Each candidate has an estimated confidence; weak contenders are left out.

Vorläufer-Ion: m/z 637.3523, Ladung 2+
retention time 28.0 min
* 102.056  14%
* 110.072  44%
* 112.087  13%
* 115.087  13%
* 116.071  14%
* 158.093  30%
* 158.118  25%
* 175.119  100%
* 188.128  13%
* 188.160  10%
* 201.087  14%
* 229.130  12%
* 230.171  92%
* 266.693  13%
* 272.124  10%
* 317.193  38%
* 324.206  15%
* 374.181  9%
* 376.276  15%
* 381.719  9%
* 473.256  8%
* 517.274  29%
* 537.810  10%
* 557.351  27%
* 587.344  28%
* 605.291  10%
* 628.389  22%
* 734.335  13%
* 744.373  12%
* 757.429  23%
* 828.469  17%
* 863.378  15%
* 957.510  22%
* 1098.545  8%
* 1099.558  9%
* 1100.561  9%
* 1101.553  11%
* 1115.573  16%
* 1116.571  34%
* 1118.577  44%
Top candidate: (+229.16)-VK(+100.02)AEAEAAR
Match confidence: high
PTMs: a TMT 6/10/11-plex tag on the N-terminus and succinylation on K2; Elemental formula: C51[13C]4H93N14[15N]O19; Monoisotopic mass: 1272.6877 Da; Precursor mass error: +1.9 ppm; Explained intensity: 52%; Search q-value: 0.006; Protein: Plectin (Plec, Q9QXS1); Observed mass: 1272.690 Da
Explained peaks:
- 175.119: y1 +R
- 317.193: y3 +AA
- 517.274: y5 +AE
- 557.351: b2 +(+229.16)-VK(+100.02)
- 628.389: b3 +A
- 757.429: b4 +E
- 828.469: b5 +A
- 957.510: b6 +E
- 158.093: y1-NH3
- 229.130: y2-NH3
- 272.124: int AEA
- 102.056: imm. E
- 112.087: imm. R-NH3
- 230.171: whole tag

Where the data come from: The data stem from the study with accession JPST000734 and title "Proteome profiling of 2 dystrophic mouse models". The sample material stems from Mus musculus. The sample: strain: C57BL/6 background; material: tibialis anterior muscle; health: mixed: healthy and Duchenne muscular dystrophy models; multiplexed genotypes: wild type, mdx, mdx52 (3 mice each); fraction: IEF fraction 32. The proteins were cleaved with trypsin. Acquisition: HCD on Q Exactive.